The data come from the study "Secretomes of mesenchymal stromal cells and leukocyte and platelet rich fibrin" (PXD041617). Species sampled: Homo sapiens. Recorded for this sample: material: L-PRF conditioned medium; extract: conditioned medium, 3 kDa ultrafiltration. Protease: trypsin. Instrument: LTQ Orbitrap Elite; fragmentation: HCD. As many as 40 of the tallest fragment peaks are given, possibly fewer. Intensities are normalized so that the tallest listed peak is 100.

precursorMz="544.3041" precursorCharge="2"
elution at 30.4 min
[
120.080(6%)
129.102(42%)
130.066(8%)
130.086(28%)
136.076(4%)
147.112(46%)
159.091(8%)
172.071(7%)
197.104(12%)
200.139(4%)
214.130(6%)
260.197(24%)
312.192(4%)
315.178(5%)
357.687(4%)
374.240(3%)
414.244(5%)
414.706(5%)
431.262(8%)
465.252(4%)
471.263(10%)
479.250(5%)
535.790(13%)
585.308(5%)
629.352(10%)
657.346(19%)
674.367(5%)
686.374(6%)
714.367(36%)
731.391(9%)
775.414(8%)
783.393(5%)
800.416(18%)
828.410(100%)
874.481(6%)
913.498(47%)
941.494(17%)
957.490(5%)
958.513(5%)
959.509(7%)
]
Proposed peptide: GRVTGWGNLK (99%)
PTMs: none
Mass error: +0.2 ppm
Matched intensity: 87%
Bond coverage: 8 of 9
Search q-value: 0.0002
Neutral mass: 1086.594 Da
Ions assigned: y_1 +K at 147.112; y_2 +L at 260.197; y_3 +N at 374.240; y_4 +G at 431.262; y_6 +GW at 674.367; y_7 +T at 775.414; y_8 +V at 874.481; b_2 +GR at 214.130; b_4 +VT at 414.244; b_5 +G at 471.263; b_6 +W at 657.346; b_7 +G at 714.367; b_7(2+) at 357.687; b_8 +N at 828.410; b_8(2+) at 414.706; b_9 +L at 941.494; y_1-H2O at 129.102; y_1-NH3 at 130.086; b_2-NH3 at 197.104; a_6 at 629.352; a_7 at 686.374; a_8 at 800.416; a_9 at 913.498; prec-NH3(2+) at 535.790; int(GN) at 172.071; immonium W at 159.091